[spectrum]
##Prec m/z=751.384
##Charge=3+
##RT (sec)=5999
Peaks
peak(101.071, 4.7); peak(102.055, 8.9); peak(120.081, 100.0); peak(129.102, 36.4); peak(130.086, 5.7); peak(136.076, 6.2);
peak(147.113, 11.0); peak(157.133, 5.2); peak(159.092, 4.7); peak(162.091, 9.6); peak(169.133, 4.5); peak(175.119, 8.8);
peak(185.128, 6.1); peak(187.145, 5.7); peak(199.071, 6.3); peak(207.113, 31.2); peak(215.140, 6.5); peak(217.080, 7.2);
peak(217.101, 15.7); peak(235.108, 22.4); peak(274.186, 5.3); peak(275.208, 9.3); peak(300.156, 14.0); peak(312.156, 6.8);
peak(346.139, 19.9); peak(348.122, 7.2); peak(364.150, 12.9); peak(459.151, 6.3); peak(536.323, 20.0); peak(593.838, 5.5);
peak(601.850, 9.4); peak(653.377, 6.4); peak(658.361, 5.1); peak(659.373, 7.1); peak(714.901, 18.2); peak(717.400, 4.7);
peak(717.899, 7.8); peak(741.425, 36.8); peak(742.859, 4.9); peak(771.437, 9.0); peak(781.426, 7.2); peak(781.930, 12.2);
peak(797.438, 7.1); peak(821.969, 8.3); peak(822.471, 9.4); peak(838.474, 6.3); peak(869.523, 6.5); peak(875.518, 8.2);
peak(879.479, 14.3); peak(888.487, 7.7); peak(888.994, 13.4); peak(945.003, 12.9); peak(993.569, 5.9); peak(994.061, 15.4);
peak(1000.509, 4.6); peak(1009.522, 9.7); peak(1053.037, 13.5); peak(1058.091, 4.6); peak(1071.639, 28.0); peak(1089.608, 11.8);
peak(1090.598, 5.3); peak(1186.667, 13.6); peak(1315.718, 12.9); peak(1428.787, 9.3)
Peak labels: y1 (147.11), y2 (275.21), y7 (875.52), y9 (1071.64), y9++ (536.32), y10 (1186.67), y10++ (593.84), y11 (1315.72), y11++ (658.36), y12 (1428.79), y12++ (714.90), y13++ (771.44), y14++ (821.97), y15++ (879.48), y16++ (945.00), y17++ (1009.52), y18++ (1053.04), b2 (235.11), b3 (364.15), y1-H2O (129.10), y1-NH3 (130.09), y17-H2O++ (1000.51), b3-H2O (346.14), a2 (207.11), internal TL-CO (187.15), internal SE-H2O (199.07), internal TL (215.14), internal SE (217.08), internal DPV (312.16), internal SEM (348.12), Imm-E (102.06), Imm-F (120.08), y14++ M+1 (822.47)
Leading candidate: FSEMDTLLEDPVTKEEIKK
Match confidence: 0.99
Could also be: -
Modified residues: none | Backbone bonds with an ion: 13 of 18 | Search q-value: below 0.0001 | Species: Mus musculus | Precursor neutral mass: 2251.130 Da

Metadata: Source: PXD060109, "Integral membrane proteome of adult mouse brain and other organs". The sample derives from Mus musculus. Sample conditions: genotype: wild type; material: kidney; extract: integral membrane fraction (carbonate-extracted); time: adult. Proteins were digested with trypsin.